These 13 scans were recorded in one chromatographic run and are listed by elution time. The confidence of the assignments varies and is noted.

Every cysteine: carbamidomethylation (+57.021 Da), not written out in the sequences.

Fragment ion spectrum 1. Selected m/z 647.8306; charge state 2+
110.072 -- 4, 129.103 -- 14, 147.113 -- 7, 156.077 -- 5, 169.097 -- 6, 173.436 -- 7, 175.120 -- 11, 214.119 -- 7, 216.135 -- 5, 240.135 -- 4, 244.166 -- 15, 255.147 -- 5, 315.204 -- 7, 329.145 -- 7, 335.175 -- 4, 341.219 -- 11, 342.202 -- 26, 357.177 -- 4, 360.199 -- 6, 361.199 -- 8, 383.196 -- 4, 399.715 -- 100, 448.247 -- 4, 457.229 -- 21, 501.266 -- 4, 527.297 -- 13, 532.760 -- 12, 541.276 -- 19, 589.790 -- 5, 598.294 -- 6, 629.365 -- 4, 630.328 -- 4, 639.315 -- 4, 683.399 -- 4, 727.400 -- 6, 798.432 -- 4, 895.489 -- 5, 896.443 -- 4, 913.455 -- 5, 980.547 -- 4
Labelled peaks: 175.120 = y_1 | 527.297 = y_5 | 683.399 = y_6 | 342.202 = y_6^2 | 798.432 = y_7 | 399.715 = y_7^2 | 913.455 = y_8 | 457.229 = y_8^2 | 541.276 = y_10^2 | 598.294 = y_11^2 | 214.119 = b_2 | 255.147 = y_2-NH3 | 532.760 = y_10-NH3^2 | 589.790 = y_11-NH3^2 | 639.315 = prec-NH3^2 | 169.097 = int. PA
Proposed sequence: VNPAN[+0.9840]DRPSAPR [very high]
Precursor mass error: +3.2 ppm

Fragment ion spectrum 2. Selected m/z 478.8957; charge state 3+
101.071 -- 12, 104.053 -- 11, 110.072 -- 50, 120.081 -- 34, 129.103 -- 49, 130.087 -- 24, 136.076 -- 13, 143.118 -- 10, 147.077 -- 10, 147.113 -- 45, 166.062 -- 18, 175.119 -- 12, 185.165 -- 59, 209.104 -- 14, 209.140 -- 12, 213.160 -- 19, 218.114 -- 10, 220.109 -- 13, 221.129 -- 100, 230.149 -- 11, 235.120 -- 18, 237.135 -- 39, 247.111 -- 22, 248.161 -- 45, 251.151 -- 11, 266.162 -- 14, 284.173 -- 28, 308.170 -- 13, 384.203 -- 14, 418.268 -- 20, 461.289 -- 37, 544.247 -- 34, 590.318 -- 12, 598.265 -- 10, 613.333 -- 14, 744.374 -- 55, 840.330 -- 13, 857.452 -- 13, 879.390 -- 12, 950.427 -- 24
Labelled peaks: 147.113 = y_1 | 248.161 = y_2 | 418.268 = y_4 | 590.318 = y_6 | 879.390 = y_8 | 950.427 = y_9 | 544.247 = y_10^2 | 129.103 = y_1-H2O | 130.087 = y_1-NH3 | 230.149 = y_2-H2O | 221.129 = a_2 | 209.104 = int. HA | 209.140 = int. VH-CO | 237.135 = int. VH | 308.170 = int. VHA | 384.203 = int. FVH | 110.072 = immonium H | 120.081 = immonium F
Proposed sequence: TFVHACEGDAVTK [very high]
Precursor mass error: +3.0 ppm

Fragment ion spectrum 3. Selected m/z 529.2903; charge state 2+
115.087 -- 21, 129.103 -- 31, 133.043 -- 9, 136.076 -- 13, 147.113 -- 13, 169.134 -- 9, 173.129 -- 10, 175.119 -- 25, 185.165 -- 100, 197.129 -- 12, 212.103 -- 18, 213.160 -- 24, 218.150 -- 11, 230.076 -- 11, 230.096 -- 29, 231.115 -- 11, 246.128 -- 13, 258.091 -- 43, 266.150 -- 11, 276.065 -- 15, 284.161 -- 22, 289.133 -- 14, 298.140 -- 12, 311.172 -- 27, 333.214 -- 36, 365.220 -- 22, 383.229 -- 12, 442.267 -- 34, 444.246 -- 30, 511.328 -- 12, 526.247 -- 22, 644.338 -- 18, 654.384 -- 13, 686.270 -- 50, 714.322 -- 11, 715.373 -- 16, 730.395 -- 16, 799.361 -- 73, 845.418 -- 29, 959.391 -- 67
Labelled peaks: 442.267 = y_4 | 730.395 = y_6 | 845.418 = y_7 | 213.160 = b_2 | 185.165 = a_2 | 311.172 = int. PNV | 133.043 = immonium C(cam)
Proposed sequence: IVDCKPNVI [low]

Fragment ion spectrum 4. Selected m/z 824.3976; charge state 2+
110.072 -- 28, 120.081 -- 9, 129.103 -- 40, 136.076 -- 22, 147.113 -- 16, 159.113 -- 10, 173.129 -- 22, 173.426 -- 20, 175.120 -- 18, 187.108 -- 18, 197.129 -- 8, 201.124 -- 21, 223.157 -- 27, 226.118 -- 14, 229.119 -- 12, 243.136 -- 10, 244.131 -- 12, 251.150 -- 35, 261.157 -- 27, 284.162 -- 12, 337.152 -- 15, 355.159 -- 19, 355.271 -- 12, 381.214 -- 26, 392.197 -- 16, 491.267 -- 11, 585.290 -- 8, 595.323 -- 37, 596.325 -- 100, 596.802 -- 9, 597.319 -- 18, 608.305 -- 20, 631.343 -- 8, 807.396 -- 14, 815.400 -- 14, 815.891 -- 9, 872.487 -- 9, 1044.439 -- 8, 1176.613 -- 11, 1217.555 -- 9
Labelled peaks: 147.113 = y_1 | 261.157 = y_2 | 392.197 = y_3 | 491.267 = y_4 | 251.150 = b_2 | 1044.439 = b_9 | 129.103 = y_1-H2O | 244.131 = y_2-NH3 | 223.157 = a_2 | 110.072 = immonium H | 136.076 = immonium Y
Proposed sequence: HLGYNQEDSIVMNK [high]
Precursor mass error: +5.1 ppm

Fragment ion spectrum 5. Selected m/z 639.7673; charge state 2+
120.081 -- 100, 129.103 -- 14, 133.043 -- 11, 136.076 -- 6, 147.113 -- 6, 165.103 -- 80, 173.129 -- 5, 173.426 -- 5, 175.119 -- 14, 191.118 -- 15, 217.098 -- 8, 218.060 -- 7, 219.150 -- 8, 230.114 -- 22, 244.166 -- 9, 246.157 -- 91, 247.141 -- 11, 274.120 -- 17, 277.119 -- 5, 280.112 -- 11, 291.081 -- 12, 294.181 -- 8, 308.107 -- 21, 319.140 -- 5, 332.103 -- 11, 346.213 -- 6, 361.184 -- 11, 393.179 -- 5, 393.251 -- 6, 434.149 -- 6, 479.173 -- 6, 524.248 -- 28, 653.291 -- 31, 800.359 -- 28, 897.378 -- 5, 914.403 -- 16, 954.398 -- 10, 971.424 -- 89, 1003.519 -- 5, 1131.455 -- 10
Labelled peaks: 175.119 = y_1 | 246.157 = y_2 | 361.184 = y_3 | 524.248 = y_4 | 653.291 = y_5 | 800.359 = y_6 | 914.403 = y_7 | 971.424 = y_8 | 1131.455 = y_9 | 308.107 = b_2 | 479.173 = b_4 | 897.378 = y_7-NH3 | 954.398 = y_8-NH3 | 280.112 = a_2 | 218.060 = int. CG | 277.119 = int. FE | 319.140 = int. GNF | 332.103 = int. CGN | 120.081 = immonium F | 133.043 = immonium C(cam) | 136.076 = immonium Y
Proposed sequence: FCGNFEYDAR [very high]
Precursor mass error: +5.1 ppm

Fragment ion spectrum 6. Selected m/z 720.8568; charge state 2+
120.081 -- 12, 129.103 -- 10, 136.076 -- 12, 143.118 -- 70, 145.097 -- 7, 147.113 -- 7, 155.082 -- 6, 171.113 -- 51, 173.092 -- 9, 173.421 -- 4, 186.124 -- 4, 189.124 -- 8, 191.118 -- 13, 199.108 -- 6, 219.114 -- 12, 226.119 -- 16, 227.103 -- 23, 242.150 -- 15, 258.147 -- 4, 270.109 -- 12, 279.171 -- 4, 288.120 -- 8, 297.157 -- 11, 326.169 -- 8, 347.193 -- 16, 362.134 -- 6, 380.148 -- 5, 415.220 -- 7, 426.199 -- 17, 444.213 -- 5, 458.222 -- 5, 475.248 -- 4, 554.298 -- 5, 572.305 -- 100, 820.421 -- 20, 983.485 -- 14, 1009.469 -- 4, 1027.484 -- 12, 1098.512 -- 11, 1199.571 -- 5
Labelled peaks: 147.113 = y_1 | 347.193 = y_3 | 475.248 = y_4 | 572.305 = y_5 | 820.421 = y_7 | 983.485 = y_8 | 1098.512 = y_9 | 1199.571 = y_10 | 171.113 = b_2 | 242.150 = b_3 | 458.222 = b_5 | 129.103 = y_1-H2O | 258.147 = y_2-H2O | 554.298 = y_5-H2O | 143.118 = a_2 | 145.097 = int. AT-CO | 155.082 = int. AT-H2O | 173.092 = int. AT | 226.119 = int. PQ | 270.109 = int. ATD-H2O | 288.120 = int. ATD | 297.157 = int. PQA | 362.134 = int. TDY-H2O | 380.148 = int. TDY | 426.199 = int. PQAE | 120.081 = immonium F | 136.076 = immonium Y
Proposed sequence: AVATDYTFPQAEK [very high]
Precursor mass error: +4.0 ppm

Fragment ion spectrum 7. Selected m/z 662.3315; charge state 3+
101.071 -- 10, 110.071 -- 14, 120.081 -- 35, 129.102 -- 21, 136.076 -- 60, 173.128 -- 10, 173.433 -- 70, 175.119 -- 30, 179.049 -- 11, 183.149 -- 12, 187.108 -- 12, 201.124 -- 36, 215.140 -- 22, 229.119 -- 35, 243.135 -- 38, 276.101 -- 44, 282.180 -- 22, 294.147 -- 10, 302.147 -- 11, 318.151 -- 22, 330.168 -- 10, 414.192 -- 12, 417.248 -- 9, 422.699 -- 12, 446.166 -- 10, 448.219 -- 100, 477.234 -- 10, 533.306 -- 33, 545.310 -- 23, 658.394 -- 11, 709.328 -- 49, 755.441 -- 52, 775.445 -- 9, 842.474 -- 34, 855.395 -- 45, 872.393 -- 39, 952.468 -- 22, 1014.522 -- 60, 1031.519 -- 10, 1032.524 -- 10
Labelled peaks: 175.119 = y_1 | 417.248 = y_3 | 545.310 = y_4 | 658.394 = y_5 | 755.441 = y_6 | 842.474 = y_7 | 1014.522 = y_9 | 709.328 = b_7 | 872.393 = b_8 | 477.234 = b_9-H2O^2 | 448.219 = int. GQYV | 101.071 = immonium Q | 110.071 = immonium H | 136.076 = immonium Y
Proposed sequence: GIDHTGQYVGDSPLQLER [very high]
Precursor mass error: +3.9 ppm

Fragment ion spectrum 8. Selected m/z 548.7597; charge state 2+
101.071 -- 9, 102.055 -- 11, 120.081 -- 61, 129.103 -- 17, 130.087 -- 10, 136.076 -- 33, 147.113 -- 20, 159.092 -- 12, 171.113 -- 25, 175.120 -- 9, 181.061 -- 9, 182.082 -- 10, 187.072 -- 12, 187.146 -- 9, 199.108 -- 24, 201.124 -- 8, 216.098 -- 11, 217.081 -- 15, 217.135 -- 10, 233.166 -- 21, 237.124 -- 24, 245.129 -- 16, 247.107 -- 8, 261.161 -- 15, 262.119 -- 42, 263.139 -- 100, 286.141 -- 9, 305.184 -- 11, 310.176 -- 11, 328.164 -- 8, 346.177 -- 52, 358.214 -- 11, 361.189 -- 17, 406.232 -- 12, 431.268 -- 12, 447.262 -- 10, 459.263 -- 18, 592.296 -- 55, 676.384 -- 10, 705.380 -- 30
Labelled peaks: 175.120 = y_1 | 676.384 = y_5 | 159.092 = immonium W
Proposed sequence: SSDMTTWIR [low]

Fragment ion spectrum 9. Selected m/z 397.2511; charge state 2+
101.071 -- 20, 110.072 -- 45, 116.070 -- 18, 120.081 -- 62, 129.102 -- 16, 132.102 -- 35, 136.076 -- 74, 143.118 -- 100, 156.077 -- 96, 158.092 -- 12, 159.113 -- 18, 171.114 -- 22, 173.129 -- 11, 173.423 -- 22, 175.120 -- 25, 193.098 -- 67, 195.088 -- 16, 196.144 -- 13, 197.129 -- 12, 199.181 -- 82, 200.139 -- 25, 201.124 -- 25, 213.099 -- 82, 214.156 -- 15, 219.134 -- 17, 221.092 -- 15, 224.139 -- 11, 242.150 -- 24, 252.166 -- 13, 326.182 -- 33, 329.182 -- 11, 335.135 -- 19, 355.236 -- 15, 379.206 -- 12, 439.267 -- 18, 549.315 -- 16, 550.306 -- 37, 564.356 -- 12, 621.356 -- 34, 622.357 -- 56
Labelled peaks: 156.077 = y_1 | 213.099 = y_2 | 326.182 = y_3 | 439.267 = y_4 | 355.236 = b_3 | 195.088 = y_2-H2O | 550.306 = y_5-NH3 | 199.181 = a_2 | 101.071 = immonium Q | 110.072 = immonium H
Proposed sequence: LIQLLGH [high]
Precursor mass error: +2.4 ppm

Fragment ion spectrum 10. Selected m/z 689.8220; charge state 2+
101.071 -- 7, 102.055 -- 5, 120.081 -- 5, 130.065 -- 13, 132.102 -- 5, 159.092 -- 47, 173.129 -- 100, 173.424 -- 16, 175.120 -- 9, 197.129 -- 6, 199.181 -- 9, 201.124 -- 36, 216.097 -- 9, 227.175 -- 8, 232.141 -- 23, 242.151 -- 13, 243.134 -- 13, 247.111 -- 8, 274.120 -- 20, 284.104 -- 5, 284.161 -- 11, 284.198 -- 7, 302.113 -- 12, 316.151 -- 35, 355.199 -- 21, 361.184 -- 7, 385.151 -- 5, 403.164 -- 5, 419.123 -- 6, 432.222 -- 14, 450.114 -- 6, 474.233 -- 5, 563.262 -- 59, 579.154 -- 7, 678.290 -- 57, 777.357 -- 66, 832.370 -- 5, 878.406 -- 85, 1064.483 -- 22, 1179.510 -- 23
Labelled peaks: 132.102 = y_1 | 227.175 = b_2 | 284.198 = b_3 | 832.370 = b_7 | 242.151 = y_2-H2O | 243.134 = y_2-NH3 | 199.181 = a_2 | 101.071 = immonium Q | 102.055 = immonium E
Proposed sequence: LLGVCCEEASQI [moderate]

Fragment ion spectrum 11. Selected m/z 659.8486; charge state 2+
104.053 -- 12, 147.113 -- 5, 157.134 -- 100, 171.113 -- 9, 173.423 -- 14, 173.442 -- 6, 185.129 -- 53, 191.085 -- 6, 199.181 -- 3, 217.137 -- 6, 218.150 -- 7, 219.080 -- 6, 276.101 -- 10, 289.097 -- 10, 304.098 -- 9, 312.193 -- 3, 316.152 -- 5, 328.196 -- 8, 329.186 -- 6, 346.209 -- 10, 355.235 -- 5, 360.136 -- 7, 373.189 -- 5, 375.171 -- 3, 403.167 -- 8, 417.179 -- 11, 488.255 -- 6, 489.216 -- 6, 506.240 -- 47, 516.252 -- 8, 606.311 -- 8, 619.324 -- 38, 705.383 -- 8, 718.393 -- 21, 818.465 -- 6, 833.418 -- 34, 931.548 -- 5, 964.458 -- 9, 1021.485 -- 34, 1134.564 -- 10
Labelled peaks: 147.113 = y_1 | 218.150 = y_2 | 346.209 = y_3 | 506.240 = y_4 | 619.324 = y_5 | 718.393 = y_6 | 833.418 = y_7 | 964.458 = y_8 | 1021.485 = y_9 | 1134.564 = y_10 | 185.129 = b_2 | 355.235 = b_4 | 328.196 = y_3-H2O | 329.186 = y_3-NH3 | 489.216 = y_4-NH3 | 157.134 = a_2 | 171.113 = int. LG | 289.097 = int. CQ | 304.098 = int. GMD | 360.136 = int. CQA | 373.189 = int. VIC | 403.167 = int. GMDV | 417.179 = int. LGMD | 104.053 = immonium M
Proposed sequence: AILGMDVICQAK [very high]
Precursor mass error: +3.2 ppm

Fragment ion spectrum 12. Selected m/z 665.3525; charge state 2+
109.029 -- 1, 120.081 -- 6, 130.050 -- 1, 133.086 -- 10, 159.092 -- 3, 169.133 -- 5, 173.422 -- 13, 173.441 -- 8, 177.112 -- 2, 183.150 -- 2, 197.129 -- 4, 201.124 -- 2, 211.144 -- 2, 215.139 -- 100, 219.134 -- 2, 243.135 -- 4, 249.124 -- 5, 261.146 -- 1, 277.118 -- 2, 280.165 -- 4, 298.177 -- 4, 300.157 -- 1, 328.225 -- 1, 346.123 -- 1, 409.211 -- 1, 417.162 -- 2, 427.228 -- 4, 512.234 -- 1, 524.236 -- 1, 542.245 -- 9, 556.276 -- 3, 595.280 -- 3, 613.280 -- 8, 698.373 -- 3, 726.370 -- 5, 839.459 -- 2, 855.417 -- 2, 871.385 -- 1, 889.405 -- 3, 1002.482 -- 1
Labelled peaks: 215.139 = y_2 | 328.225 = y_3 | 277.118 = b_2 | 889.405 = b_8 | 1002.482 = b_9 | 197.129 = y_2-H2O | 839.459 = y_8-H2O | 556.276 = b_5-H2O | 871.385 = b_8-H2O | 249.124 = a_2 | 183.150 = int. LP-CO | 201.124 = int. VT | 211.144 = int. LP | 280.165 = int. PVT-H2O | 298.177 = int. PVT | 300.157 = int. DAL | 346.123 = int. TED | 417.162 = int. TEDA | 542.245 = int. PVTED | 120.081 = immonium F
Proposed sequence: EFPVTEDALLPV [moderate]

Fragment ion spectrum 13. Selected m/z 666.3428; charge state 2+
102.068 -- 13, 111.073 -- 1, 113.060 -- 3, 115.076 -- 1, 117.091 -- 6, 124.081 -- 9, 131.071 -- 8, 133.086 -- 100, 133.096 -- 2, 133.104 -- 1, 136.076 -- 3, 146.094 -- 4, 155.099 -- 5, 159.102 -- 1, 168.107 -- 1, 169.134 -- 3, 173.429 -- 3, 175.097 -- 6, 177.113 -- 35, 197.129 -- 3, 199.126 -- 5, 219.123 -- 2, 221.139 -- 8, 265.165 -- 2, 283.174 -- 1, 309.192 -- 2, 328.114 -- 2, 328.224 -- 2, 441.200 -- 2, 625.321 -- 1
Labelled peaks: 328.224 = y_3 | 136.076 = immonium Y
Proposed sequence: DTYPDDLLAPVL [low]

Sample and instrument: Sampled organism(s): Arabidopsis thaliana. Sample conditions: strain: T87 cell line; material: cultured cells; genotype: stably expressing 3xFLAG-10xHis-NRPE1 and GFP; extract: anti-FLAG affinity purified Pol V complex; medium: JPL3 medium. Proteins were subjected to digestion with trypsin. Instrument: Q Exactive; fragmentation: HCD.